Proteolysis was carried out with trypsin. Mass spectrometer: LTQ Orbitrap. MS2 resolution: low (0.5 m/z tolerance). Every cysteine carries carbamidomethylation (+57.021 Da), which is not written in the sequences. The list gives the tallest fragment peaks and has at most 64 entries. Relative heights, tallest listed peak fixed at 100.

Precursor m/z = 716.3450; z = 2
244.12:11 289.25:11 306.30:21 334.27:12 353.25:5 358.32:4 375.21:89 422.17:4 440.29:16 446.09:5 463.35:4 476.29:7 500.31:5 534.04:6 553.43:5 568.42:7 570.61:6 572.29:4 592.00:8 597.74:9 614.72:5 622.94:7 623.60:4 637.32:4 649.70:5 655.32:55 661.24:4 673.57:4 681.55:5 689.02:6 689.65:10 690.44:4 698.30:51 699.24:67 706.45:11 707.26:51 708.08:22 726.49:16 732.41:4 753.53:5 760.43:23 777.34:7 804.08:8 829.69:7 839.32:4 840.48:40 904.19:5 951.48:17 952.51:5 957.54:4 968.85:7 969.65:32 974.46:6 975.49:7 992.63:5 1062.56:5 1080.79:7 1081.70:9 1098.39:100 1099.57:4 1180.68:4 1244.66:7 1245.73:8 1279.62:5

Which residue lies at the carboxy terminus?
K (lysine).

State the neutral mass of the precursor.
M = (m/z − 1.00728) × 2 = 1430.675 Da.

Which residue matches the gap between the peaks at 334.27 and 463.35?
The two peaks differ by 129.08; this matches glutamate (E), residue mass 129.04.

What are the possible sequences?
WFEENASQSTVK[Label:13C(6)]
Match confidence: high, 99%

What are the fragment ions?
353.25: y3; 440.29: y4; 568.42: y5; 655.32: y6; 726.49: y7; 840.48: y8; 969.65: y9; 1098.39: y10; 1245.73: y11; 623.60: y11^2; 334.27: b2; 463.35: b3; 706.45: b5; 777.34: b6; 992.63: b8; 1180.68: b10; 1279.62: b11; 637.32: y6-H2O; 951.48: y9-H2O; 1081.70: y10-NH3; 760.43: b6-NH3; 974.46: b8-H2O; 975.49: b8-NH3; 1062.56: b9-NH3; 306.30: a2; 707.26: p-H2O^2; 1099.57: y10 13C